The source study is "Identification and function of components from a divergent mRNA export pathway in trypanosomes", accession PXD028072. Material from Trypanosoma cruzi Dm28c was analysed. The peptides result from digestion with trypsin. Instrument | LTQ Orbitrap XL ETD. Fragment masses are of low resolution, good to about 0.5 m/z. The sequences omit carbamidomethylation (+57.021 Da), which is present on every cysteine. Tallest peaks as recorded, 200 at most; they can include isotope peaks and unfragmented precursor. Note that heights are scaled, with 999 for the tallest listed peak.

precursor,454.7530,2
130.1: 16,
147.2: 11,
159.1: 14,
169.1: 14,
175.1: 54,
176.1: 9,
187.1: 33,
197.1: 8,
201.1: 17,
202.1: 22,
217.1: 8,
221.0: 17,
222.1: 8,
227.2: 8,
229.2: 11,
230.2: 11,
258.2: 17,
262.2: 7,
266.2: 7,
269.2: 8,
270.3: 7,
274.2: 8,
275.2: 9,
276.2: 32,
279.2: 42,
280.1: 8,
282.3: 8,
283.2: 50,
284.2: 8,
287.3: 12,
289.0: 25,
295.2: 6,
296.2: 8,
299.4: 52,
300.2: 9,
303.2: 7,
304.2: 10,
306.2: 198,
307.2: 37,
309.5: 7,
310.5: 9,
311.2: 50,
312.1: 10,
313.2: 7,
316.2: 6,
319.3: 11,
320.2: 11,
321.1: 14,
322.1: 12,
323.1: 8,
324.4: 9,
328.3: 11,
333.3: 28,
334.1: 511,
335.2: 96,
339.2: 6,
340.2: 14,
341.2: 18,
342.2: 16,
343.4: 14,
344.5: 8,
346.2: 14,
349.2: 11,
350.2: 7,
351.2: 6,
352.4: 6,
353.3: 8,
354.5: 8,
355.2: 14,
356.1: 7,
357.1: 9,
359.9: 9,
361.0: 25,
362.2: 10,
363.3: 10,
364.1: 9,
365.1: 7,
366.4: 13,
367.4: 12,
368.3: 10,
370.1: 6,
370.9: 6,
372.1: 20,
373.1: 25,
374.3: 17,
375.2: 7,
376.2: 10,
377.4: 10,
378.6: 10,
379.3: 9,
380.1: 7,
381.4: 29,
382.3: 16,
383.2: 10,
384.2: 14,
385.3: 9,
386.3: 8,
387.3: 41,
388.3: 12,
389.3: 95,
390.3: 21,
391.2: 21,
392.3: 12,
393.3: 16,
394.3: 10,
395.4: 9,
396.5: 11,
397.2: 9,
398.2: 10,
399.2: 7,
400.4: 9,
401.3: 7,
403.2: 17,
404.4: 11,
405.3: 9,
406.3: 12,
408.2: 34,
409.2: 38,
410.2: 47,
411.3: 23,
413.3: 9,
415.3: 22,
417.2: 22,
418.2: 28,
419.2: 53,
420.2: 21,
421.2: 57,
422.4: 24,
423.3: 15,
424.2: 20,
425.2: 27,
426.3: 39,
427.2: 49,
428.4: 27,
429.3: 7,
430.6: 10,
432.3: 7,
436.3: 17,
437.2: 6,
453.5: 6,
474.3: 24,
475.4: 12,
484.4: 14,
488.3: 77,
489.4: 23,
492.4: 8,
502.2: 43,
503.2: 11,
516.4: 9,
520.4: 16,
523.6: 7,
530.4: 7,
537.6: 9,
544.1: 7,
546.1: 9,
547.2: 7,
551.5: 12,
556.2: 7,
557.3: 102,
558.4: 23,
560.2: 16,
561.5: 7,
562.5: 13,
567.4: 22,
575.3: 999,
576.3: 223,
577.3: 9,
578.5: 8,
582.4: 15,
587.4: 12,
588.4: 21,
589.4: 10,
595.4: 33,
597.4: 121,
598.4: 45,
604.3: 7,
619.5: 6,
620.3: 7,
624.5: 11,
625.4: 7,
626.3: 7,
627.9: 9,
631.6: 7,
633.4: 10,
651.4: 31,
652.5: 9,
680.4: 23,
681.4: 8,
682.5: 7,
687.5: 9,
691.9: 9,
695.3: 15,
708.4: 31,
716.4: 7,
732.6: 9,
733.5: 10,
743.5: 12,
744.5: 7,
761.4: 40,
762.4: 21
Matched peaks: y5 (575.3), b2 (334.1), y5 M+1 (576.3), a2 (306.2), y5-H2O (557.3), y3 (389.3), y4 (488.3), b3 (421.2), y1 (175.1), b4-H2O (502.2), y6 (761.4), y2 (276.2), y4 M+1 (489.4), y3 M+1 (390.3), y6 M+1 (762.4), b4-H2O M+1 (503.2)
Shortlist:
1. FWSVLTR	99%
Mass error: -0.2 ppm | Bonds covered: 6 of 6 | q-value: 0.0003 | Protein: UDP-GlcNAc:polypeptide N-acetylglucosaminyltransferase (TCDM_05104, V5AZB4) | Protein's organism: Trypanosoma cruzi | Precursor neutral mass: 907.491 Da | Residues whose order the peaks leave open: none